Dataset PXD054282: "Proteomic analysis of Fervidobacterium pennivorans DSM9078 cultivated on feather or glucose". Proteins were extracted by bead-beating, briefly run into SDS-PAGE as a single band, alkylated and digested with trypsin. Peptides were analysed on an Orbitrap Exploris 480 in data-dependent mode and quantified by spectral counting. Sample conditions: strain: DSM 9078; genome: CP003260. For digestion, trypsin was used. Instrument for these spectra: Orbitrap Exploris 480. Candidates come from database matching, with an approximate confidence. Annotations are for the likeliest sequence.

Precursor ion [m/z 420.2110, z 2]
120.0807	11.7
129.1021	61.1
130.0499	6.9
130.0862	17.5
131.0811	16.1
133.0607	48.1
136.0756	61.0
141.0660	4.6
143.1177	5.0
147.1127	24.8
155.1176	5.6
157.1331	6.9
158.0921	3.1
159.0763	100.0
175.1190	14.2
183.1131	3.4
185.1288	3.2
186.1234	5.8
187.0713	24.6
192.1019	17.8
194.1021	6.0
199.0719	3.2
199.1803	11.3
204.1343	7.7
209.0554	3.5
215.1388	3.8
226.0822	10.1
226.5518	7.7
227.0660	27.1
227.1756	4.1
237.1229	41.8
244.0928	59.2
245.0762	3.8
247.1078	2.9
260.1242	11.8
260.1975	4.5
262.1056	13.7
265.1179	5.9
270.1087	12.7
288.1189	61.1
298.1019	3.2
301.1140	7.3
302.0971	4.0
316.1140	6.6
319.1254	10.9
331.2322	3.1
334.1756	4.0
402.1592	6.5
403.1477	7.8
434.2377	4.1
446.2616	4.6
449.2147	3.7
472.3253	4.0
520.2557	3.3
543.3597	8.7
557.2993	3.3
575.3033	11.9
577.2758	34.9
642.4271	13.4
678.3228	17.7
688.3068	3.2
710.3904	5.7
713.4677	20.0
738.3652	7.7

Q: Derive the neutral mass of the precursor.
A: 838.407 Da, the result of (m/z minus 1.00728) times 2.

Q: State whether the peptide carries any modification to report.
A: Negative.

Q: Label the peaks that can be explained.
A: 147.11 = y1 +K; 260.20 = y2 +I; 331.23 = y3 +A; 446.26 = y4 +D; 575.30 = y5 +E; 738.37 = y6 +Y; 265.12 = b2 +TY; 129.10 = y1-18; 130.09 = y1-17; 557.30 = y5-18; 247.11 = b2-18; 237.12 = a2; 298.10 = internal EDA-18; 316.11 = internal EDA; 136.08 = Y immonium

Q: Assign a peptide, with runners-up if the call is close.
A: TYEDAIK, firm

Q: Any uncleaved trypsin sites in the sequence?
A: No, none.

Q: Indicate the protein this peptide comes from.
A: Deoxyribose-phosphate aldolase (deoC, H9U9N2), residues 215 to 221.

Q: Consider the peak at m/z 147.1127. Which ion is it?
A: The identity of the m/z 147.1127 peak is y1: the last residue (K), charge 1+.

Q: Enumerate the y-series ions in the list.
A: y1, y2, y3, y4, y5 and y6.